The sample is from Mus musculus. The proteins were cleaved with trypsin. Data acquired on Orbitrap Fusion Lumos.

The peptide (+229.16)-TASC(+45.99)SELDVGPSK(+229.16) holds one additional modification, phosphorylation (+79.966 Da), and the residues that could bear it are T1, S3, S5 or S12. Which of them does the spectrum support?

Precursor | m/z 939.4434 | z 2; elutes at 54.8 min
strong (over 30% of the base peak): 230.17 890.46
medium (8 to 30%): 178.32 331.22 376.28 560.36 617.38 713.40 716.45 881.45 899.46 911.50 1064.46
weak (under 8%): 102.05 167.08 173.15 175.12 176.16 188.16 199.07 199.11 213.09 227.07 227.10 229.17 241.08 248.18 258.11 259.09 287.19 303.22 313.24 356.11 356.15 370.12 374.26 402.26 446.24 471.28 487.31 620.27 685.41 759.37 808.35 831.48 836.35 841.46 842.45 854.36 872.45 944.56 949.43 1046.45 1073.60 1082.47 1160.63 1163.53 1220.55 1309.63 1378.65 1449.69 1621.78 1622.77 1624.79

The site is S3, and the peptide is written (+229.16)-TAS(+79.97)C(+45.99)SELDVGPSK(+229.16). Ion(s) b1+ at 331.22 and b2+ at 402.26: match for S3, no match for T1. A fit to y9+ at 1160.63 and y10+ at 1309.63 is obtained with S3 and not with S5. The ions y3+ at 560.36, y4+ at 617.38 and y5+ at 716.45 fit S3 and not S12.

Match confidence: near certain, 99%
Annotation: {"376.28": "y1+", "560.36": "y3+", "617.38": "y4+", "716.45": "y5+", "831.48": "y6+", "944.56": "y7+", "1073.60": "y8+", "1160.63": "y9+", "1309.63": "y10+", "331.22": "b1+", "402.26": "b2+", "1378.65": "y11-H3PO4+", "1449.69": "y12-H3PO4+", "471.28": "b3-H3PO4+", "620.27": "b4-H3PO4+", "836.35": "b6-H3PO4+", "949.43": "b7-H3PO4+", "1064.46": "b8-H3PO4+", "1163.53": "b9-H3PO4+", "1220.55": "b10-H3PO4+", "303.22": "a1+", "374.26": "a2+", "890.46": "p-H3PO4++", "102.05": "Imm-E", "230.17": "tag ion"}